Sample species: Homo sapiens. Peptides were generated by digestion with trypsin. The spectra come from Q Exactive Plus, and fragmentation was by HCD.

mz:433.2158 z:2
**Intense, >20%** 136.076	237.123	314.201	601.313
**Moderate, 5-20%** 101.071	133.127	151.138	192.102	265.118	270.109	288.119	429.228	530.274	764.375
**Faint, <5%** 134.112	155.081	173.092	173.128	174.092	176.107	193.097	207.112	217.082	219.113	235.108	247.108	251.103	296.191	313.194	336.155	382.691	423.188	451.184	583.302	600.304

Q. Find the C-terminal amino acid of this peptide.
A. It is lysine (K).

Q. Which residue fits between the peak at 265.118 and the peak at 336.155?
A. The gap is 71.037, which matches alanine (A), residue mass 71.037.

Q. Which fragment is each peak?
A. y1-H2O 133.127, y1-NH3 134.112, Y immonium 136.076, y1 151.138, int(AT-H2O) 155.081, int(AT) 173.092, int(YA-CO) 207.112, int(TD) 217.082, int(YA) 235.108, a2 237.123, b2-H2O 247.108, b2 265.118, int(ATD-H2O) 270.109, int(ATD) 288.119, y2-H2O 296.191, y2 314.201, b3 336.155, y6++ 382.691, y3 429.228, int(YATD) 451.184, y4 530.274, y5-H2O 583.302, y5 601.313, y6 764.375

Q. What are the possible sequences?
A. TYATDYK[Label:2H(4)]
Conf.: 99%
Runners-up: -

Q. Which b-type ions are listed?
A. b2 and b3.

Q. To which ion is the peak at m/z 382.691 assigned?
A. Peak at m/z 382.691, assigned y6++: the last 6 residues (YATDYK), charge 2+.